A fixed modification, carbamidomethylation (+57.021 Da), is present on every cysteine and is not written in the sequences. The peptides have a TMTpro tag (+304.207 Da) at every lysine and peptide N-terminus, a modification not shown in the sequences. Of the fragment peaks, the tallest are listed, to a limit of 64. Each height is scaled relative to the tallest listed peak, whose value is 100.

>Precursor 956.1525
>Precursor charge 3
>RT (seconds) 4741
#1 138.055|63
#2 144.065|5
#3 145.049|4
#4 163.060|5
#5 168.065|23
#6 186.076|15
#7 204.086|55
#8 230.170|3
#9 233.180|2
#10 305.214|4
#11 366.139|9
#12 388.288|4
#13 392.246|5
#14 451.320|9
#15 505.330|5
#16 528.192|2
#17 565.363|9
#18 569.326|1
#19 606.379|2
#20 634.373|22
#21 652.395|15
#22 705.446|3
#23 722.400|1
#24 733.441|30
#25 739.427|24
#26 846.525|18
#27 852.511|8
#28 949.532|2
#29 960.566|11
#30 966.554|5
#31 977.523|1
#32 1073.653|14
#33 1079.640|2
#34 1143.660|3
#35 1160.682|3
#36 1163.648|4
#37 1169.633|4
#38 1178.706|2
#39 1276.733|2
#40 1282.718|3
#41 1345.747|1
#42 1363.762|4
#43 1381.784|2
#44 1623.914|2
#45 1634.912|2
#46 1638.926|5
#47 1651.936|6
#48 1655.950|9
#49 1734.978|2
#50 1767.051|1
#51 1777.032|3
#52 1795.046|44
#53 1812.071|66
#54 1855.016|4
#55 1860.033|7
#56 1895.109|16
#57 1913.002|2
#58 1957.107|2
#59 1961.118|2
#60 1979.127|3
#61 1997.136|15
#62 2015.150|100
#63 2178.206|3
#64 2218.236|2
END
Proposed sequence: SLEVLN[+1054.3700]LSSNK, 90%
Molecular formula: C107[13C]14H206N18[15N]4O55
Calculated mass: 2865.4350 Da
Precursor mass error: +0.2 ppm
Bond coverage: 10 of 10
Measured neutral mass: 2865.436 Da
Residues the ladder does not order: none
Labelled peaks: 138.055 (HexNAc fragment), 144.065 (HexNAc fragment), 168.065 (HexNAc-2H2O), 186.076 (HexNAc-H2O), 204.086 (HexNAc), 305.214 (intact tag), 366.139 (HexHexNAc), 392.246 (b1), 451.320 (y1), 505.330 (b2), 528.192 (Hex2HexNAc), 565.363 (y2), 606.379 (a3), 634.373 (b3), 652.395 (y3), 705.446 (a4), 722.400 (y4-NH3), 733.441 (b4), 739.427 (y4), 846.525 (b5), 852.511 (y5), 949.532 (y6-NH3), 960.566 (b6), 966.554 (y6), 1073.653 (b7), 1079.640 (y7), 1143.660 (b8-NH3), 1160.682 (b8), 1178.706 (y8), 1812.071 (Y0), 2015.150 (Y1), 2218.236 (Y2)

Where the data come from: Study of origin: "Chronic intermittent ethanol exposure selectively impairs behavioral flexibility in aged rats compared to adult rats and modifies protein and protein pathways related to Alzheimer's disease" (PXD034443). Source organism: Rattus norvegicus. Experimental condition: material: hippocampus; time: young adult (8 weeks old at start); tmt mix: ethanol gavage and water gavage rats; fraction: 8. The enzyme used for digestion was trypsin. Instrument of acquisition: Q Exactive HF.